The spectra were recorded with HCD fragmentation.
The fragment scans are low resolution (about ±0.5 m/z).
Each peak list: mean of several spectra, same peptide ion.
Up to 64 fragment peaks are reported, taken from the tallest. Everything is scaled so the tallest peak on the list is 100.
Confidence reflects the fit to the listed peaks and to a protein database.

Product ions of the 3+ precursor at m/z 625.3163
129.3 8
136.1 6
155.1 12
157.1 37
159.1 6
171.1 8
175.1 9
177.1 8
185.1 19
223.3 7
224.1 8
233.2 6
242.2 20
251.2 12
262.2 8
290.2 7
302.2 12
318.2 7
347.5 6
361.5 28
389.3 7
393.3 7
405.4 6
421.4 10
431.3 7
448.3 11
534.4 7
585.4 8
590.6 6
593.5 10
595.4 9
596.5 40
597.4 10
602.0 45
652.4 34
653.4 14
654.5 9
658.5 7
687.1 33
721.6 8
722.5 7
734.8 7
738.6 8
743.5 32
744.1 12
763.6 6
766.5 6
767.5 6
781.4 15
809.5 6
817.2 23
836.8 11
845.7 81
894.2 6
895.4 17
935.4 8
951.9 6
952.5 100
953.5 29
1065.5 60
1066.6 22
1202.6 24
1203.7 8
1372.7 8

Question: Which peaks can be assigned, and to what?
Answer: 157.1 a2 or y1-H2O, 159.1 Imm-W, 175.1 y1, 185.1 b2, 224.1 b3-H2O, 242.2 b3, 262.2 y2, 389.3 b4, 405.4 b8++, 431.3 y3-NH3, 448.3 y3, 595.4 y4, 596.5 y16+++, 602.0 y10++, 652.4 y5, 653.4 y5 M+1, 658.5 y11++, 687.1 y12++, 743.5 y13++, 781.4 y6, 809.5 b8, 817.2 y14++, 845.7 y15++, 894.2 y16++, 895.4 y7, 935.4 y8-NH3, 952.5 y8, 953.5 y8 M+1, 1065.5 y9, 1066.6 y9 M+1, 1202.6 y10, 1203.7 y10 M+1, 1372.7 y12

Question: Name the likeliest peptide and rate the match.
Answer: SPGFLGLHLGNEGFWSR, 99%